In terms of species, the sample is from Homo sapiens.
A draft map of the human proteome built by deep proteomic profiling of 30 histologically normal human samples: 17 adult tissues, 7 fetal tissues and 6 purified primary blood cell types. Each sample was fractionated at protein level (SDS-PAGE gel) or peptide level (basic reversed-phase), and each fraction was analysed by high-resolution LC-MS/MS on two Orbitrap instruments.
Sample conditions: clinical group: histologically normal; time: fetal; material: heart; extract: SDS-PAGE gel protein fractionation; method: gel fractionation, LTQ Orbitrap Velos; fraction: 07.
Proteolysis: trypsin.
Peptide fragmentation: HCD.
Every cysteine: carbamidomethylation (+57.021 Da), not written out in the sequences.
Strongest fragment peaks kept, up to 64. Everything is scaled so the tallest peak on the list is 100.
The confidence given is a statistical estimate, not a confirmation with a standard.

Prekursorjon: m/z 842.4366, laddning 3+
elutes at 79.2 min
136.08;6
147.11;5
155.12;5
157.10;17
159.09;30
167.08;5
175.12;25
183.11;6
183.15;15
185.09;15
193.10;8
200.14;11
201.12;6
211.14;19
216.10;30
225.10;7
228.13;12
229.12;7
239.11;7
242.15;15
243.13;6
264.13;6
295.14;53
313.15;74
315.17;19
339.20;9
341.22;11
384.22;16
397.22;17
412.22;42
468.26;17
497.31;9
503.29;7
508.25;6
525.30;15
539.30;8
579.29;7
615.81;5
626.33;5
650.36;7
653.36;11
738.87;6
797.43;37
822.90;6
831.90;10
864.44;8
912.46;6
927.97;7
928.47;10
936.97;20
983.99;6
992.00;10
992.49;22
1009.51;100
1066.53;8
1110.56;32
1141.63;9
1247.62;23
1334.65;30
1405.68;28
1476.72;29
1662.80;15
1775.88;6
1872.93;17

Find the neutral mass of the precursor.
Mass (neutral) 2524.288 Da, computed as (m/z − 1.00728) × 3.

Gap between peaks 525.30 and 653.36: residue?
The gap comes to 128.06. The residue that fits is glutamine (Q), residue mass 128.06.

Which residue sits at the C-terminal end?
R = arginine.

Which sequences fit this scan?
PSQVLQPLWAASHTPDFFGSALR
Match confidence: 0.99

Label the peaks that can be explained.
1009.51 [y9+] | 313.15 [b3+] | 295.14 [b3-H2O+] | 412.22 [b4+] | 797.43 [y7+] | 1110.56 [y10+] | 159.09 [imm W] | 1334.65 [y12+] | 216.10 [int SQ] | 1476.72 [y14+] | 1405.68 [y13+] | 175.12 [y1+] | 1247.62 [y11+] | 992.49 [y18-H2O++ 13C] | 936.97 [y17++] | 315.17 [int SQV] | 211.14 [int PL] | 1872.93 [y17+] | 397.22 [int PLW] | 468.26 [int PLWA] | 157.10 [a2+] | 384.22 [a4+] | 242.15 [int LQ] | 183.15 [int PL-CO] | 185.09 [b2+] | 525.30 [b5+] | 1662.80 [y15+] | 228.13 [int QV] | 200.14 [int QV-CO] | 341.22 [int QVL] | 653.36 [b6+] | 992.00 [y18-H2O++] | 928.47 [y17-NH3++] | 831.90 [y15++] | 339.20 [int LQP] | 497.31 [a5+] | 539.30 [int PLWAA] | 927.97 [y17-H2O++] | 503.29 [y5+] | 239.11 [int HT] | 225.10 [int SH] | 650.36 [y6+] | 912.46 [y8+] | 822.90 [y15-H2O++] | 1775.88 [y16+] | 738.87 [y14++] | 626.33 [int PLWAAS] | 167.08 [b2-H2O+]

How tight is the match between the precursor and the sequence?
The error is +0.7 ppm, given a calculated m/z of 842.4360.